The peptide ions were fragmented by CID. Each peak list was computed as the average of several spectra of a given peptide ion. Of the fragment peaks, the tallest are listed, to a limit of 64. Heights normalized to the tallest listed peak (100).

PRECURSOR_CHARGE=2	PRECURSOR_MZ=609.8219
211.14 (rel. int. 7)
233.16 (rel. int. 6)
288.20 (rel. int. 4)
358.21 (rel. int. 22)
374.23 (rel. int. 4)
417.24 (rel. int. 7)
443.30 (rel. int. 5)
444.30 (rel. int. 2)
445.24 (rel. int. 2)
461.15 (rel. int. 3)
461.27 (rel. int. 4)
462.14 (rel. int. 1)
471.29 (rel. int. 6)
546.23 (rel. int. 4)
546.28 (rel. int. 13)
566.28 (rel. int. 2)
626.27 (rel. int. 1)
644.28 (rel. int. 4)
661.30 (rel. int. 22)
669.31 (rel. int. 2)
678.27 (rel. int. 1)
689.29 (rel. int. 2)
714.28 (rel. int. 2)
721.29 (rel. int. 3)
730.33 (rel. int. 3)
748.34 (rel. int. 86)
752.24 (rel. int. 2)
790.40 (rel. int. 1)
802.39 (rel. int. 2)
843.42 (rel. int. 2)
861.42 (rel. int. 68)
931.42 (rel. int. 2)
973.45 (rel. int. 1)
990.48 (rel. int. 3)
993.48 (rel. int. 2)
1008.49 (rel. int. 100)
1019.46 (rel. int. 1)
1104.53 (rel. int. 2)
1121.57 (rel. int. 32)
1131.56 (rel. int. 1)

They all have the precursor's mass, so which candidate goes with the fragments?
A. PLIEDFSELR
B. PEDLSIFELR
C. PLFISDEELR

C. Count the b and y ions that match: 7 for A, 5 for B and 13 for C.

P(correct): 99%
Assignments: 211.14 is b2 | 288.20 is y2 | 358.21 is b3 | 374.23 is LFI internal | 417.24 is y3 | 443.30 is a4 | 444.30 is a4 13C | 461.15 is SDEE internal | 461.27 is LFIS internal | 462.14 is SDEE internal 13C | 471.29 is b4 | 546.28 is y4 | 644.28 is y5-NH3 | 661.30 is y5 | 730.33 is y6-H2O | 748.34 is y6 | 802.39 is b7 | 861.42 is y7 | 931.42 is b8 | 990.48 is y8-H2O | 1008.49 is y8 | 1104.53 is y9-NH3 | 1121.57 is y9